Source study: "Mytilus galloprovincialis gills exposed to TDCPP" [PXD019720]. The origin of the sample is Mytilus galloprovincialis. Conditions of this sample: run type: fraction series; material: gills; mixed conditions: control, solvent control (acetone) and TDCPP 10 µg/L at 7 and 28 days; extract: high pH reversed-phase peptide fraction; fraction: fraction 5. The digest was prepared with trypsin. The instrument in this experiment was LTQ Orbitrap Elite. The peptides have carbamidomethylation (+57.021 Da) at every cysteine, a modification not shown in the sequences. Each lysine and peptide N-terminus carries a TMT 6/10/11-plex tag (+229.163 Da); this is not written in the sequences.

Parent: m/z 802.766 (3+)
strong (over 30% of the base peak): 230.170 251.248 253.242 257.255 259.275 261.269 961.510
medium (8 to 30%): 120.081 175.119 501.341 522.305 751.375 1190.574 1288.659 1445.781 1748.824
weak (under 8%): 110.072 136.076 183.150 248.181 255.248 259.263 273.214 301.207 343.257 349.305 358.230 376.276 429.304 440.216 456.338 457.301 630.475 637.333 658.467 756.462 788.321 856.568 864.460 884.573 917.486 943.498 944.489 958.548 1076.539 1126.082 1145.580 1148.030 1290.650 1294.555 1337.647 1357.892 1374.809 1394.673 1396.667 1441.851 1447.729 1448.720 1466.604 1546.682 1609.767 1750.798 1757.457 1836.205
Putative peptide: AKPEQGFNDPLNDFTVR
Posterior probability: 0.99
PTMs: only the fixed ones | Chemical formula: C102[13C]8H170N26[15N]2O32 | Share of listed intensity explained: 41% | Cleavages seen: 12 of 16 | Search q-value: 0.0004 | Protein match: RAC serine/threonine-protein kinase (MGAL_10B008663, A0A8B6CMV6) | Taxon: Mytilus galloprovincialis | Neutral mass: 2405.276 Da
Fragment matches: 120.081 imm. F | 175.119 y1 | 230.170 cleaved tag | 273.214 a1 | 301.207 b1 | 440.216 int(NDPL) | 522.305 y4 | 630.475 a2 | 637.333 y5 | 658.467 b2 | 751.375 y6 | 864.460 y7 | 943.498 y8-18 | 944.489 y8-17 | 961.510 y8 | 1076.539 y9 | 1190.574 y10 | 1337.647 y11 | 1394.673 y12 | 1445.781 b9 | 1748.824 y15